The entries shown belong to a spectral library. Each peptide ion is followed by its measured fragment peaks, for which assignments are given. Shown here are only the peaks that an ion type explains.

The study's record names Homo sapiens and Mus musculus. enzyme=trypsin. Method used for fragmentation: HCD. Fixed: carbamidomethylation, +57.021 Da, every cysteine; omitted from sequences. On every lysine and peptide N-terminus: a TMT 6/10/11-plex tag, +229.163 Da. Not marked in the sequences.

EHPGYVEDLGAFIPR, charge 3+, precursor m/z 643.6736
• 136.075 : 0.126 (imm(Y))
• 155.081 : 0.097 (int PG)
• 175.118 : 0.242 (y1)
• 230.169 : 0.216 (whole tag)
• 255.144 : 0.185 (y2-NH3)
• 272.171 : 0.199 (y2)
• 297.165 : 0.082 (b3++)
• 318.144 : 0.155 (int PGY)
• 325.676 : 0.629 (b4++)
• 359.212 : 0.319 (b1)
• 389.217 : 0.091 (int LGAF)
• 407.207 : 0.394 (b5++)
• 456.741 : 0.085 (b6++)
• 468.276 : 0.212 (a2)
• 496.271 : 1.000 (b2)
• 521.263 : 0.081 (b7++)
• 532.323 : 0.124 (y4)
• 578.776 : 0.234 (b8++)
• 603.359 : 0.092 (y5)
• 650.344 : 0.151 (b4)
• 660.382 : 0.464 (y6)
• 773.465 : 0.319 (y7)
• 785.411 : 0.100 (a5)
• 813.408 : 0.116 (b5)
• 888.492 : 0.263 (y8)
• 1017.533 : 0.301 (y9)
• 1116.602 : 0.109 (y10)
Reliability: near certain

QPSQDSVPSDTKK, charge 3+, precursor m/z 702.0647
• 230.169 : 1.000 (whole tag)
• 313.151 : 0.063 (int PSQ)
• 330.232 : 0.329 (a1)
• 358.227 : 0.651 (b1)
• 376.274 : 0.209 (y1)
• 417.793 : 0.398 (y3++)
• 428.176 : 0.112 (int PSQD)
• 567.348 : 0.377 (y6++)
• 660.392 : 0.083 (y8++)
• 785.395 : 0.143 (b5)
• 834.578 : 0.100 (y3)
• 872.429 : 0.181 (b6)
• 873.985 : 0.185 (y12++)
• 971.494 : 0.111 (b7)
• 1036.640 : 0.069 (y5)
• 1133.688 : 0.475 (y6)
Reliability: near certain